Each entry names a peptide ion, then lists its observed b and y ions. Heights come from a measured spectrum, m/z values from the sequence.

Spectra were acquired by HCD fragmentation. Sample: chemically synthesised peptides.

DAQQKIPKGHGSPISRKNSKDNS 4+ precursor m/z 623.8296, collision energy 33
| 106.050 | 4 | "y1",
| 187.071 | 5 | "b2",
| 220.093 | 2 | "y2",
| 315.130 | 4 | "b3",
| 391.214 | 2 | "b7(2+)",
| 443.188 | 3 | "b4",
| 509.594 | 6 | "y14(3+)",
| 528.601 | 5 | "y15(3+)",
| 552.301 | 2 | "b10(2+)",
| 571.299 | 4 | "y16(3+)",
| 580.812 | 2 | "b11(2+)",
| 603.650 | 20 | "y17(3+)",
| 610.343 | 1 | "b17(3+)",
| 624.328 | 100 | "b12(2+)",
| 641.345 | 6 | "y18(3+)",
| 684.043 | 7 | "y19(3+)",
| 684.367 | 19 | "b6",
| 695.358 | 11 | "y13(2+)",
| 720.066 | 3 | "b20(3+)",
| 726.729 | 7 | "y20(3+)",
| 729.397 | 3 | "b14(2+)",
| 758.409 | 5 | "b21(3+)",
| 763.887 | 2 | "y14(2+)",
| 769.416 | 3 | "y21(3+)",
| 792.398 | 9 | "y15(2+)",
| 796.423 | 3 | "b22(3+)",
| 856.445 | 2 | "y16(2+)",
| 904.972 | 6 | "y17(2+)"

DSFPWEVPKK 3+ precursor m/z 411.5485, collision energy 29
| 147.113 | 24 | "y1",
| 186.634 | 3 | "y3(2+)",
| 203.066 | 18 | "b2",
| 275.208 | 8 | "y2",
| 350.135 | 1 | "b3",
| 372.261 | 67 | "y3",
| 393.729 | 4 | "y6(2+)",
| 442.255 | 100 | "y7(2+)",
| 471.329 | 20 | "y4",
| 515.790 | 6 | "y8(2+)",
| 600.372 | 33 | "y5",
| 786.451 | 41 | "y6",
| 883.504 | 8 | "y7"

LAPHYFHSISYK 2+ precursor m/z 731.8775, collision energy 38
| 147.113 | 100 | "y1",
| 185.128 | 19 | "b2",
| 310.176 | 50 | "y2",
| 397.208 | 79 | "y3",
| 419.240 | 10 | "b4",
| 477.235 | 13 | "b8(2+)",
| 510.292 | 21 | "y4",
| 582.303 | 22 | "b5",
| 591.291 | 40 | "y9(2+)",
| 597.324 | 57 | "y5",
| 639.817 | 13 | "y10(2+)",
| 734.383 | 47 | "y6",
| 881.452 | 70 | "y7",
| 1044.515 | 82 | "y8",
| 1181.574 | 16 | "y9"

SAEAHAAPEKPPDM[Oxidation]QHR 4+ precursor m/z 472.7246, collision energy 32
| 159.076 | 38 | "b2",
| 175.119 | 26 | "y1",
| 248.611 | 11 | "b5(2+)",
| 400.179 | 11 | "y6(2+)",
| 417.536 | 13 | "y10(3+)",
| 448.706 | 100 | "y7(2+)",
| 510.581 | 33 | "y13(3+)",
| 534.260 | 11 | "y14(3+)",
| 577.274 | 23 | "y15(3+)",
| 577.275 | 23 | "y9(2+)",
| 587.272 | 18 | "y4",
| 600.953 | 20 | "y16(3+)",
| 625.801 | 46 | "y10(2+)",
| 638.289 | 24 | "b7",
| 661.320 | 27 | "y11(2+)",
| 696.838 | 22 | "y12(2+)",
| 735.342 | 13 | "b8",
| 799.352 | 25 | "y6",
| 896.404 | 46 | "y7"

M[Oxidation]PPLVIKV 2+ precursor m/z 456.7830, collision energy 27
| 118.086 | 21 | "y1",
| 245.095 | 23 | "b2",
| 246.181 | 48 | "y2",
| 334.739 | 36 | "y6(2+)",
| 359.265 | 22 | "y3",
| 383.265 | 32 | "y7(2+)",
| 455.232 | 13 | "b4",
| 458.334 | 15 | "y4",
| 554.301 | 30 | "b5",
| 571.418 | 12 | "y5",
| 667.385 | 34 | "b6",
| 668.471 | 100 | "y6",
| 765.523 | 48 | "y7"

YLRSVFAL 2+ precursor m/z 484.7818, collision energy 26
| 132.102 | 66 | "y1",
| 203.139 | 50 | "y2",
| 277.155 | 2 | "b2",
| 310.182 | 2 | "b5(2+)",
| 350.207 | 4 | "y3",
| 383.716 | 6 | "b6(2+)",
| 419.235 | 6 | "b7(2+)",
| 433.256 | 4 | "b3",
| 520.288 | 2 | "b4",
| 619.356 | 30 | "b5",
| 692.409 | 12 | "y6",
| 766.425 | 91 | "b6",
| 805.493 | 3 | "y7",
| 837.462 | 100 | "b7"

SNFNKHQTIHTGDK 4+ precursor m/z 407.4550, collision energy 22
| 147.113 | 9 | "y1",
| 202.082 | 13 | "b2",
| 210.608 | 5 | "y4(2+)",
| 279.138 | 4 | "y5(2+)",
| 319.161 | 3 | "y3",
| 346.177 | 2 | "y9(3+)",
| 386.203 | 6 | "y7(2+)",
| 388.876 | 12 | "y10(3+)",
| 403.204 | 100 | "b10(3+)",
| 420.209 | 15 | "y4",
| 426.890 | 8 | "y11(3+)",
| 428.707 | 2 | "b7(2+)",
| 450.233 | 2 | "y8(2+)",
| 475.913 | 57 | "y12(3+)",
| 479.230 | 4 | "b8(2+)",
| 494.236 | 12 | "b13(3+)",
| 513.927 | 14 | "y13(3+)",
| 518.762 | 8 | "y9(2+)",
| 535.773 | 3 | "b9(2+)",
| 557.268 | 5 | "y5",
| 582.810 | 6 | "y10(2+)",
| 604.302 | 4 | "b10(2+)",
| 639.831 | 4 | "y11(2+)",
| 670.352 | 2 | "y6"

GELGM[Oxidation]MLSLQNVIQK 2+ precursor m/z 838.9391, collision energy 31
| 147.113 | 19 | "y1",
| 187.071 | 18 | "b2",
| 275.171 | 26 | "y2",
| 300.155 | 9 | "b3",
| 357.177 | 7 | "b4",
| 388.255 | 41 | "y3",
| 487.324 | 10 | "y4",
| 504.212 | 8 | "b5",
| 601.367 | 23 | "y5",
| 635.253 | 8 | "b6",
| 729.425 | 22 | "y6",
| 748.337 | 6 | "b7",
| 810.428 | 5 | "y14(2+)",
| 842.509 | 30 | "y7",
| 929.541 | 100 | "y8",
| 1042.625 | 56 | "y9",
| 1076.511 | 2 | "b10",
| 1173.666 | 39 | "y10",
| 1320.701 | 2 | "y11",
| 1377.723 | 11 | "y12"

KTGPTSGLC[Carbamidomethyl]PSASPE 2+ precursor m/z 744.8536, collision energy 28
| 148.060 | 2 | "y1",
| 230.150 | 1 | "b2",
| 245.113 | 100 | "y2",
| 287.171 | 1 | "b3",
| 315.166 | 1 | "b7(2+)",
| 332.145 | 19 | "y3",
| 403.182 | 1 | "y4",
| 451.724 | 1 | "b9(2+)",
| 485.272 | 1 | "b5",
| 490.214 | 1 | "y5",
| 500.250 | 1 | "b10(2+)",
| 543.766 | 1 | "b11(2+)",
| 572.304 | 2 | "b6",
| 579.285 | 2 | "b12(2+)",
| 587.267 | 9 | "y6",
| 622.801 | 4 | "b13(2+)",
| 629.325 | 1 | "b7",
| 671.327 | 2 | "b14(2+)",
| 742.409 | 5 | "b8",
| 747.298 | 2 | "y7",
| 902.440 | 13 | "b9",
| 999.493 | 1 | "b10",
| 1086.525 | 3 | "b11",
| 1157.562 | 11 | "b12",
| 1244.594 | 37 | "b13",
| 1259.557 | 1 | "y13"

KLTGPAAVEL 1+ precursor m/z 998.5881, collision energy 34
| 242.186 | 10 | "b2",
| 261.145 | 8 | "y2",
| 343.234 | 16 | "b3",
| 360.213 | 4 | "y3",
| 400.255 | 18 | "b4",
| 568.345 | 39 | "b6",
| 599.340 | 49 | "y6",
| 639.382 | 100 | "b7",
| 656.361 | 19 | "y7",
| 738.451 | 98 | "b8",
| 757.409 | 16 | "y8",
| 867.493 | 45 | "b9"

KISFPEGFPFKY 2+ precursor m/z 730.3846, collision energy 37
| 182.081 | 5 | "y1",
| 242.186 | 13 | "b2",
| 310.176 | 87 | "y2",
| 329.218 | 7 | "b3",
| 351.695 | 2 | "b6(2+)",
| 380.205 | 3 | "b7(2+)",
| 457.245 | 14 | "y3",
| 476.287 | 15 | "b4",
| 492.745 | 2 | "y8(2+)",
| 554.297 | 100 | "y4",
| 573.340 | 2 | "b5",
| 701.366 | 12 | "y5",
| 702.382 | 7 | "b6",
| 758.387 | 16 | "y6",
| 759.404 | 25 | "b7",
| 887.430 | 4 | "y7",
| 906.472 | 36 | "b8",
| 984.483 | 48 | "y8",
| 1003.525 | 4 | "b9",
| 1131.551 | 6 | "y9",
| 1150.593 | 8 | "b10",
| 1218.583 | 21 | "y10",
| 1331.667 | 5 | "y11"

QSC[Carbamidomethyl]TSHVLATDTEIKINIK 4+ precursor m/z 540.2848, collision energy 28
| 147.113 | 22 | "y1",
| 216.098 | 7 | "b2",
| 260.197 | 9 | "y2",
| 308.213 | 3 | "y5(2+)",
| 351.137 | 14 | "b6(2+)",
| 364.755 | 34 | "y6(2+)",
| 374.240 | 8 | "y3",
| 392.227 | 2 | "y10(3+)",
| 400.671 | 2 | "b7(2+)",
| 479.800 | 57 | "y8(2+)",
| 487.324 | 26 | "y4",
| 532.310 | 30 | "y14(3+)",
| 537.314 | 12 | "y9(2+)",
| 561.321 | 61 | "y15(3+)",
| 587.838 | 47 | "y10(2+)",
| 595.004 | 88 | "y16(3+)",
| 615.419 | 32 | "y5",
| 623.356 | 98 | "y11(2+)",
| 648.347 | 47 | "y17(3+)",
| 677.358 | 41 | "y18(3+)",
| 679.898 | 100 | "y12(2+)",
| 728.503 | 28 | "y6",
| 729.432 | 29 | "y13(2+)",
| 797.962 | 4 | "y14(2+)",
| 857.545 | 7 | "y7",
| 958.593 | 3 | "y8",
| 1073.620 | 4 | "y9",
| 1174.668 | 2 | "y10"

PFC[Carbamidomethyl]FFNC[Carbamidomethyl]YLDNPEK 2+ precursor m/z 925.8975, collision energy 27
| 147.113 | 16 | "y1",
| 245.128 | 53 | "b2",
| 276.155 | 7 | "y2",
| 373.208 | 100 | "y3",
| 405.159 | 81 | "b3",
| 487.251 | 62 | "y4",
| 552.228 | 31 | "b4",
| 602.278 | 35 | "y5",
| 699.296 | 27 | "b5",
| 715.362 | 29 | "y6",
| 803.837 | 23 | "y12(2+)",
| 813.339 | 20 | "b6",
| 877.371 | 11 | "y13(2+)",
| 878.425 | 29 | "y7",
| 973.370 | 11 | "b7",
| 1038.456 | 33 | "y8",
| 1136.433 | 11 | "b8",
| 1152.499 | 61 | "y9",
| 1249.517 | 12 | "b9",
| 1299.567 | 51 | "y10",
| 1364.544 | 21 | "b10",
| 1446.636 | 34 | "y11",
| 1478.587 | 10 | "b11",
| 1606.667 | 27 | "y12",
| 1753.735 | 2 | "y13"